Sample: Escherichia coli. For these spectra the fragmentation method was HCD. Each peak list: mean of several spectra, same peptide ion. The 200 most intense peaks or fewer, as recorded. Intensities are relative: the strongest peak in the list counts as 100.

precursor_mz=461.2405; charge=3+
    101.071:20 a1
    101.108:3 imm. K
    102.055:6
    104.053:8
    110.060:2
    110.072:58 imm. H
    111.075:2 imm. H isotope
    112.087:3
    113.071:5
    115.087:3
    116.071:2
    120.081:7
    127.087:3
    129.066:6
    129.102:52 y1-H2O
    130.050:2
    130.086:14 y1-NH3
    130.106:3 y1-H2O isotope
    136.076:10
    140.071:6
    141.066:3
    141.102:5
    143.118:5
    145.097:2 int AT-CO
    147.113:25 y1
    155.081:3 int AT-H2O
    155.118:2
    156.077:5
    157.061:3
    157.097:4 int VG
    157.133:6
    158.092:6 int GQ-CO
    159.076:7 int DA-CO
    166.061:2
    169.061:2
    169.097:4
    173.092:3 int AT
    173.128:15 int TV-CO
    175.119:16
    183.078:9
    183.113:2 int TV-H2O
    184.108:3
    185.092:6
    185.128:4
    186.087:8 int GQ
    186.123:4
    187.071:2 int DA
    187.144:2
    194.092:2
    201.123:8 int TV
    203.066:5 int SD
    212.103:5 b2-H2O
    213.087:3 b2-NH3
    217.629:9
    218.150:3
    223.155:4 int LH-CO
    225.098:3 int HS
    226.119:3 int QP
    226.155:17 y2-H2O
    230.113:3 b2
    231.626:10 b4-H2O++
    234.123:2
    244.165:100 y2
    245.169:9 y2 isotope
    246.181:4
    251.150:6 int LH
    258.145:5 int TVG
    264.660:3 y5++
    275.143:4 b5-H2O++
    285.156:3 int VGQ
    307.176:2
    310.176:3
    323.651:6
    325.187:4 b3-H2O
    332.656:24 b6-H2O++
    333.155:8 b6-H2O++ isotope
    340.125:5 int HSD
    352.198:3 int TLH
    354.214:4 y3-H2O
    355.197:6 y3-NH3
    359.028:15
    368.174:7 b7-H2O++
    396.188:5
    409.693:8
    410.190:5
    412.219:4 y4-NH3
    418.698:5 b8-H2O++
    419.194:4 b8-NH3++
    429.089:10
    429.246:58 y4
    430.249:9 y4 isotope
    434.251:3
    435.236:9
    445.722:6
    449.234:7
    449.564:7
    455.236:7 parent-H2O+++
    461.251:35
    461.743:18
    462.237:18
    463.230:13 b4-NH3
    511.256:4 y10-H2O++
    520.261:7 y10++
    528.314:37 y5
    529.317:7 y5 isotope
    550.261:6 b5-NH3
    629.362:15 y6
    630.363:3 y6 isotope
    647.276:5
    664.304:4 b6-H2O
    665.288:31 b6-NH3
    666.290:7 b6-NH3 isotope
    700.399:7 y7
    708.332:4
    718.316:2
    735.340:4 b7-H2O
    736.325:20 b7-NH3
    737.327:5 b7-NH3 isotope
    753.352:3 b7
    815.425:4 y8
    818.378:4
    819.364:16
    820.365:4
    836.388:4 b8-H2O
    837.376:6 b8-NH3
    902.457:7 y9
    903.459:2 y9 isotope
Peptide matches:
1) QTLHSDATVGQPK (0.99)
Modified residues: none; Chemical formula: C58H96N18O21; Monoisotopic mass: 1380.6997 Da; Bond coverage: 10 of 12; Protein's organism: Escherichia coli; Order taken from the database: Q1-T2, G10-Q11